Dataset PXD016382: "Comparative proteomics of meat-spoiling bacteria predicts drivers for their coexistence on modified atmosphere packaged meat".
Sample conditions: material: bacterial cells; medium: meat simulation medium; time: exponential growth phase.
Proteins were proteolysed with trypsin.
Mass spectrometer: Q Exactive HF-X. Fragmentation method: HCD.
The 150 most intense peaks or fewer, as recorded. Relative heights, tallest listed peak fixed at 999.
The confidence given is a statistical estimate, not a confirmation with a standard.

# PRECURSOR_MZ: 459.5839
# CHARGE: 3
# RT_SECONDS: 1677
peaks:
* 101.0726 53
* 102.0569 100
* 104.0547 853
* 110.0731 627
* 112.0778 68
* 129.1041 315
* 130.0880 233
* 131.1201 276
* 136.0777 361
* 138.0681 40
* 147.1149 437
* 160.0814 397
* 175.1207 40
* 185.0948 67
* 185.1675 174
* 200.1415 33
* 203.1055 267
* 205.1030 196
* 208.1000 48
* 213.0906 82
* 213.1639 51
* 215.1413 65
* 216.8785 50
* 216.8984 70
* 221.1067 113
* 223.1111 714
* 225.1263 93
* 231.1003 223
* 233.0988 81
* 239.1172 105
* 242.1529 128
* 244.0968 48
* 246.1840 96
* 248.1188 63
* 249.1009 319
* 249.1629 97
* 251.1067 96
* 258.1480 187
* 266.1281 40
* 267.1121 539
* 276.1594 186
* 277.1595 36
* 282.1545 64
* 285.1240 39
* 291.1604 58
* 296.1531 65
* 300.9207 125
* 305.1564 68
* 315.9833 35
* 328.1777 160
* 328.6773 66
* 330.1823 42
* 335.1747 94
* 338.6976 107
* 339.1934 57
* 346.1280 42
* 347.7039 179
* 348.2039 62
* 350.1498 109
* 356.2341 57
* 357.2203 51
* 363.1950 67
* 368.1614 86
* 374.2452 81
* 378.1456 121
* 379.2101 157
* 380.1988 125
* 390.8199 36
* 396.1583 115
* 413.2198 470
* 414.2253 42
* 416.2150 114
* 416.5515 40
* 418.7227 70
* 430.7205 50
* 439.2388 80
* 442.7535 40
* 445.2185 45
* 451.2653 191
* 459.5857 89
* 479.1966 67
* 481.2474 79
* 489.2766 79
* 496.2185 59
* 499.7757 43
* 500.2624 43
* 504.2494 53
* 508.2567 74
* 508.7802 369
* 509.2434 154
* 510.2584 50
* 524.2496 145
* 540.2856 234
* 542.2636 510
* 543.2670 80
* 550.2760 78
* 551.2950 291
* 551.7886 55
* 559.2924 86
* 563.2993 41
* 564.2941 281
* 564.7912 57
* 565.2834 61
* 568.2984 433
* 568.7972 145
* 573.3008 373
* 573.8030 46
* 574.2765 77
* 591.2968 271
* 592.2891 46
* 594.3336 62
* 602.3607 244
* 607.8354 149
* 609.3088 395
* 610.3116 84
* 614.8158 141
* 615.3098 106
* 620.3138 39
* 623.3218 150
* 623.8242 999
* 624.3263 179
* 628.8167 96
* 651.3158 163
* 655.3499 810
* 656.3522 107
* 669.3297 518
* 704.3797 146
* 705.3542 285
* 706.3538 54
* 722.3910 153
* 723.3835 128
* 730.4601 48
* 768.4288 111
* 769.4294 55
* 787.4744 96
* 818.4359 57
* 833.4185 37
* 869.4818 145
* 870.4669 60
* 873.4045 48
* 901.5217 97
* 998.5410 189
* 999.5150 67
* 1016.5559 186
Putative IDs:
1. LQHETILEHEK: high, 99%
Modified residues: none; Elemental formula: C60H97N17O20; Error: +14.7 ppm; Bonds covered: 9 of 10; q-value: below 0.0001; Neutral mass: 1375.730 Da
Assigned peaks: 147.1149 (y1) | 276.1594 (y2) | 413.2198 (y3) | 542.2636 (y4) | 655.3499 (y5) | 328.1777 (y5++) | 768.4288 (y6) | 869.4818 (y7) | 568.2984 (y9++) | 242.1529 (b2) | 379.2101 (b3) | 508.2567 (b4) | 609.3088 (b5) | 305.1564 (b5++) | 722.3910 (b6) | 551.2950 (b9++) | 129.1041 (y1-H2O) | 130.0880 (y1-NH3) | 258.1480 (y2-H2O) | 524.2496 (y4-H2O) | 559.2924 (y9-H2O++) | 623.3218 (y10-H2O++) | 225.1263 (b2-NH3) | 591.2968 (b5-H2O) | 296.1531 (b5-H2O++) | 704.3797 (b6-H2O) | 459.5857 (prec+++) | 350.1498 (internal HET-H2O) | 368.1614 (internal HET) | 378.1456 (internal EHE-H2O) | 380.1988 (internal LEH) | 396.1583 (internal EHE) | 481.2474 (internal HETI) | 496.2185 (internal QHET) | 509.2434 (internal LEHE) | 101.0726 (imm(Q)) | 102.0569 (imm(E)) | 110.0731 (imm(H)) | 277.1595 (y2 M+1) | 328.6773 (y5++ M+1) | 414.2253 (y3 M+1) | 543.2670 (y4 M+1) | 568.7972 (y9++ M+1) | 610.3116 (b5 M+1) | 656.3522 (y5 M+1) | 769.4294 (y6 M+1)
Probably co-isolated: MTEDNGKLDQVK [z=3] - 233.0988 (b2) | 246.1840 (y2) | 374.2452 (y3) | 489.2766 (y4) | 602.3607 (y5) | 730.4601 (y6) | 787.4744 (y7) | 901.5217 (y8) | 1016.5559 (y9)